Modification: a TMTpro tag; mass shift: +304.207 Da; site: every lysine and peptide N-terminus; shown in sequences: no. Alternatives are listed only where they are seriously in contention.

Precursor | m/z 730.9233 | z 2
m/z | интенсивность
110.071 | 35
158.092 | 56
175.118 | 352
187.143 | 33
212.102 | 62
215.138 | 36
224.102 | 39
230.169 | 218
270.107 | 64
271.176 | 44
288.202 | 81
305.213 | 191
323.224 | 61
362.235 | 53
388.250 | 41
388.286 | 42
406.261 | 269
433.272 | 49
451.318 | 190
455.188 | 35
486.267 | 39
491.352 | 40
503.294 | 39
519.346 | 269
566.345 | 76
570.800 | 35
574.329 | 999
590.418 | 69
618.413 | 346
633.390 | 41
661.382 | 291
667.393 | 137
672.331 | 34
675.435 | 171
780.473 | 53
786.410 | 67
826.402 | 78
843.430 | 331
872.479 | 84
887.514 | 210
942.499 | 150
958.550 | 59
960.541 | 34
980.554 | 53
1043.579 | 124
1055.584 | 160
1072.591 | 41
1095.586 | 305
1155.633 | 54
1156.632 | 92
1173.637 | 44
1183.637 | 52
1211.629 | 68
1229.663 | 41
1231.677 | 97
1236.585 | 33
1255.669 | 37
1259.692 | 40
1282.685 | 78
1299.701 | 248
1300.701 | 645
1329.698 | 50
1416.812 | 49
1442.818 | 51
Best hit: TLVGPDANTIR (99%)
Modifications: only the fixed ones
Error: +0.1 ppm
Cleavages seen: 9 of 10
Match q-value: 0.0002
Taxon: Mus musculus
Neutral mass: 1459.832 Da
Interpreted peaks: 574.33 -> y5; 175.12 -> y1; 618.41 -> b3; 843.43 -> y8; 406.26 -> b1; 519.35 -> b2; 887.51 -> b6; 305.21 -> intact tag; 675.44 -> b4; 1055.58 -> y10; 942.50 -> y9; 288.20 -> y2; 826.40 -> y8-NH3; 590.42 -> a3; 786.41 -> y7; 270.11 -> GPD internal; 958.55 -> b7; 158.09 -> y1-NH3; 1155.63 -> b9-H2O; 271.18 -> y2-NH3; 1173.64 -> b9; 1072.59 -> b8; 491.35 -> a2; 486.27 -> y4-NH3; 503.29 -> y4; 215.14 -> TI internal; 672.33 -> y6-NH3; 187.14 -> TI-CO internal

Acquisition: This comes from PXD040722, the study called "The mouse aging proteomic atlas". Derived from Mus musculus. Experimental condition: strain: C57BL/6J; genotype: wild type; mixed in run: ages 6, 15, 24 and 30 months. Digestion protease: trypsin. MS instrument: Orbitrap Fusion Lumos.